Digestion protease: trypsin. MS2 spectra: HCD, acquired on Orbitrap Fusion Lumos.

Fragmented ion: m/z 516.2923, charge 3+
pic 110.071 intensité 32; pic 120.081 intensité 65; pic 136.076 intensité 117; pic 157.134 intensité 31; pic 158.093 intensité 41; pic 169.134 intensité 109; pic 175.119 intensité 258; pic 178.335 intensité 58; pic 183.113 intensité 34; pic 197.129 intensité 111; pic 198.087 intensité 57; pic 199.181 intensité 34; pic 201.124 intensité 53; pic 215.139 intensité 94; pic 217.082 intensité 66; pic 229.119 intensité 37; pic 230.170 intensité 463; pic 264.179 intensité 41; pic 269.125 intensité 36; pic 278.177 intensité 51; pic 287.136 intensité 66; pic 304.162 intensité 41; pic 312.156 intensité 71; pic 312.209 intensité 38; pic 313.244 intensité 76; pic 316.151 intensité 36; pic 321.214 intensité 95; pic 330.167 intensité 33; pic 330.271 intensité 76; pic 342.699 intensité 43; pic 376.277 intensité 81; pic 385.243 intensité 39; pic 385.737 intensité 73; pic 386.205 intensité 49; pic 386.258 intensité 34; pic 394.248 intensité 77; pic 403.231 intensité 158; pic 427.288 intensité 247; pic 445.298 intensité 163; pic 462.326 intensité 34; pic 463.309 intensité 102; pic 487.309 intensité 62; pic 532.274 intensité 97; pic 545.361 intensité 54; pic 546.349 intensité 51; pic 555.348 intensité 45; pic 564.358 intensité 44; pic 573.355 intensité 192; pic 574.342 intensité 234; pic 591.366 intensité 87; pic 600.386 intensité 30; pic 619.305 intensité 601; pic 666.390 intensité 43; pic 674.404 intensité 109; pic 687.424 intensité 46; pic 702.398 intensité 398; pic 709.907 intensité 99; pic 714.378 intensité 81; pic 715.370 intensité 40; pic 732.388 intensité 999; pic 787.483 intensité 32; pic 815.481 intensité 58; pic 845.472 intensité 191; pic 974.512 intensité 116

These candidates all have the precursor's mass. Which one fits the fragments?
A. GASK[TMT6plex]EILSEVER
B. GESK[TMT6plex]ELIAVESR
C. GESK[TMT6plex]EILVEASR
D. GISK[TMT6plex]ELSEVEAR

Answer: A
Matched fragment ions of the b and y series: 13 for A, 2 for B, 2 for C and 1 for D.

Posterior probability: 99%
Peaks accounted for: y1 175.119, y2 304.162, y3 403.231, y4 532.274, y5 619.305, y6 732.388, y7 845.472, y8 974.512, y9^2 666.390, y10^2 709.907, b4 573.355, b5 702.398, b6 815.481, y1-NH3 158.093, y2-NH3 287.136, y3-NH3 386.205, y6-H2O 714.378, b3-H2O 198.087, b4-H2O 555.348, b4-H2O^2 278.177, b5-H2O^2 342.699, a4 545.361, a5 674.404, a6 787.483, LS-H2O internal 183.113, LS internal 201.124, SE internal 217.082, EV internal 229.119, LSE-H2O internal 312.156, SEV internal 316.151, LSE internal 330.167, SK[TMT6plex]-H2O internal 427.288, SK[TMT6plex] internal 445.298, K[TMT6plex]E internal 487.309, SK[TMT6plex]E internal 574.342, SK[TMT6plex]EI internal 687.424, whole tag 230.170